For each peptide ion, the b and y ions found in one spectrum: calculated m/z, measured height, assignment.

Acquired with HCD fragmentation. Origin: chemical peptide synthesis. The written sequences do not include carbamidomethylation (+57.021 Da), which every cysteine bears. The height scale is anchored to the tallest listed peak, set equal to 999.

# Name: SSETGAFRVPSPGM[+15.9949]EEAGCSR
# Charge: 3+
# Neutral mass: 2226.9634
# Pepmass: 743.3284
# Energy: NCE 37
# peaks
(550.2402 999) (y5); (679.2828 571) (y6); (808.3254 571) (y7)
(175.1190 514) (y1); (175.0713 500) (b2); (479.2031 485) (y4)
(555.2211 457) (y10 2+); (912.4118 457) (y17 2+); (836.3897 428) (b8)
(1119.5430 285) (b11); (962.9357 200) (y18 2+); (262.1510 185) (y2)
(304.1139 171) (b3); (680.2886 171) (b7); (848.3825 171) (y15 2+)
(883.9011 143) (y16 2+); (935.4581 143) (b9); (1012.3823 128) (y9)
(405.1616 100) (b4); (462.1831 100) (b5); (1293.5198 100) (y12)
(1027.4569 86) (y19 2+); (1032.5109 86) (b10); (774.8483 71) (y14 2+)
(903.9018 71) (b18 2+); (422.1816 57) (y3); (955.3608 57) (y8)

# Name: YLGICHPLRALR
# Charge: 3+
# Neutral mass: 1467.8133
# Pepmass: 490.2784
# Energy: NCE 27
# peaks
(596.8402 999) (y10 2+); (653.3823 170) (y11 2+); (511.7874 90) (y8 2+)
(277.1547 50) (b2); (568.3295 40) (y9 2+); (334.1761 20) (b3)
(431.7721 20) (y7 2+); (175.1190 10) (y1); (363.2427 10) (y6 2+)

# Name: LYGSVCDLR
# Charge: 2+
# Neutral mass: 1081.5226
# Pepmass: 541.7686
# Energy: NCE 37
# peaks
(806.3825 999) (y7); (288.2030 340) (y2); (969.4459 240) (y8)
(175.1190 230) (y1); (563.2606 190) (y4); (749.3610 140) (y6)
(662.3290 120) (y5); (277.1547 90) (b2); (403.2299 50) (y3)
(334.1761 20) (b3)

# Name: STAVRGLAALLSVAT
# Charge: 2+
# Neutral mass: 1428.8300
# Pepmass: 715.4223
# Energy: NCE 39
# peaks
(827.4734 999) (b9); (940.5574 779) (b10); (756.4363 210) (b8)
(191.1026 170) (y2); (1140.6736 170) (b12); (414.2403 140) (b9 2+)
(1053.6415 130) (b11); (120.0655 120) (y1); (515.2936 80) (b5)
(685.3992 70) (b7); (359.1925 60) (b4); (378.7218 60) (b8 2+)
(470.7823 60) (b10 2+); (189.0870 50) (b2); (570.8404 30) (b12 2+)
(260.1241 20) (b3); (572.3151 20) (b6); (1239.7419 20) (b13)
(343.2032 10) (b7 2+)

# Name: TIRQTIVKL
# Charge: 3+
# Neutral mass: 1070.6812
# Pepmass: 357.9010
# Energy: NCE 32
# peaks
(260.1969 999) (y2); (499.2987 689) (b4); (359.2653 300) (y3)
(600.3464 300) (b5); (371.2401 250) (b3); (132.1019 160) (y1)
(215.1390 140) (b2); (429.2820 130) (y7 2+); (713.4304 70) (b6)
(250.1530 60) (b4 2+); (485.8240 40) (y8 2+); (472.3493 30) (y4)
(300.6768 20) (b5 2+); (812.4988 20) (b7); (186.1237 10) (b3 2+)
(857.5567 10) (y7)

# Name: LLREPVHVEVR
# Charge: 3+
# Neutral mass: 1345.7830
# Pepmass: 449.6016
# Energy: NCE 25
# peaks
(502.2984 999) (y4); (320.1823 989) (y5 2+); (708.4403 879) (b6)
(423.2532 749) (b7 2+); (639.3573 390) (y5); (274.1874 350) (y2)
(403.2299 350) (y3); (537.3087 220) (b9 2+); (472.7874 210) (b8 2+)
(512.3191 170) (b4); (305.1896 150) (b5 2+); (617.3568 140) (y10 2+)
(560.8147 110) (y9 2+); (175.1190 100) (y1); (418.2429 80) (y7 2+)
(609.3719 70) (b5); (256.6632 40) (b4 2+); (354.7238 40) (b6 2+)
(227.1754 30) (b2); (586.8430 30) (b10 2+); (845.4992 30) (b7)
(251.6528 20) (y4 2+); (738.4257 20) (y6)

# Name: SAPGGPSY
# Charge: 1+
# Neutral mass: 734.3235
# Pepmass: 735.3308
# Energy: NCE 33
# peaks
(577.2617 999) (y6); (366.1660 270) (y3); (423.1874 150) (y4)
(269.1132 50) (y2); (480.2089 40) (y5); (648.2988 20) (y7)
(370.1721 10) (b5)

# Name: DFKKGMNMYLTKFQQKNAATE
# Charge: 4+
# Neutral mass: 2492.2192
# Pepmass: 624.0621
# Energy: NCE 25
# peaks
(148.0604 999) (y1); (689.8699 999) (y12 2+); (771.4016 999) (y13 2+)
(249.1081 666) (y2); (582.8040 666) (y10 2+); (744.3819 666) (y19 3+)
(749.0468 666) (b19 3+); (633.3203 333) (y6)

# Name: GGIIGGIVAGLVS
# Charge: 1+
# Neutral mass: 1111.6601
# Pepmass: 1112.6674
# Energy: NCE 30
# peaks
(568.3453 999) (b7); (455.2613 929) (b6); (341.2183 679) (b4)
(795.4723 599) (b10); (667.4138 519) (b8); (398.2398 470) (b5)
(228.1343 370) (b3); (908.5564 300) (b11); (738.4509 270) (b9)
(1007.6248 90) (b12); (545.3293 70) (y6); (205.1183 30) (y2)
(446.2609 30) (y5); (375.2238 20) (y4)

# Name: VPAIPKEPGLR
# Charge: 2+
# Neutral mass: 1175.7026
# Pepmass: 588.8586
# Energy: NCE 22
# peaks
(796.4676 999) (y7); (381.2496 430) (b4); (539.3244 370) (y10 2+)
(268.1656 140) (b3); (442.2773 140) (y4); (571.3198 110) (y5)
(735.4399 100) (b7); (455.2794 60) (y8 2+); (980.5887 50) (y9)
(197.1284 40) (b2); (398.7374 40) (y7 2+); (490.7980 40) (y9 2+)
(909.5516 40) (y8)

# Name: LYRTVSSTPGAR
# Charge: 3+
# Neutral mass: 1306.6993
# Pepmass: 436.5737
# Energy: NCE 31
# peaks
(400.2303 999) (y4); (200.6188 370) (y4 2+); (303.1775 220) (y3)
(597.8149 100) (y11 2+); (175.1190 90) (y1); (807.4359 90) (b7)
(720.4039 80) (b6); (633.3719 70) (b5); (588.3100 60) (y6)
(675.3420 60) (y7); (501.2780 50) (y5); (516.2833 50) (y10 2+)
(534.3035 40) (b4); (433.2558 30) (b3); (908.4836 30) (b8)
(246.1561 20) (y2); (251.1426 20) (y5 2+); (277.1547 20) (b2)
(360.7056 20) (b6 2+)

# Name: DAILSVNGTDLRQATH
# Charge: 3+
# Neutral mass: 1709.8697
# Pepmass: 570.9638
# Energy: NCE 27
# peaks
(706.3680 999) (y13 2+); (649.8260 969) (y12 2+); (300.1554 400) (b3)
(156.0768 360) (y1); (556.7758 270) (y10 2+); (187.0713 190) (b2)
(606.3100 190) (y11 2+); (762.9101 140) (y14 2+); (363.2063 60) (y6 2+)
(413.2395 50) (b4); (499.7543 50) (y9 2+); (500.2715 50) (b5)
(725.4053 50) (y6); (257.1244 40) (y2); (471.2436 30) (y8 2+)
(798.4286 30) (y15 2+); (998.5014 30) (y9); (1112.5443 30) (y10)

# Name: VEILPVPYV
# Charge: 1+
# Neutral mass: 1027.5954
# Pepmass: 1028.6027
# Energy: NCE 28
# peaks
(378.2024 999) (y3); (342.2024 509) (b3); (574.3235 340) (y5)
(455.2864 220) (b4); (552.3392 220) (b5); (229.1183 170) (b2)
(651.4076 170) (b6); (687.4076 60) (y6); (281.1496 40) (y2)
(477.2708 20) (y4); (911.5237 10) (b8)

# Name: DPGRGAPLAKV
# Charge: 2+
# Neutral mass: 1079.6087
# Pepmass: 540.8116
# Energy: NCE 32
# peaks
(483.2982 999) (y10 2+); (835.4421 579) (b9); (246.1812 310) (y2)
(764.4050 250) (b8); (326.1641 160) (b7 2+); (554.2681 100) (b6)
(317.2183 90) (y3); (382.7061 50) (b8 2+); (418.2247 50) (b9 2+)
(118.0863 30) (y1); (527.3552 30) (y5); (277.6377 20) (b6 2+)
(482.2722 20) (b10 2+); (426.2096 10) (b4); (655.4138 10) (y7)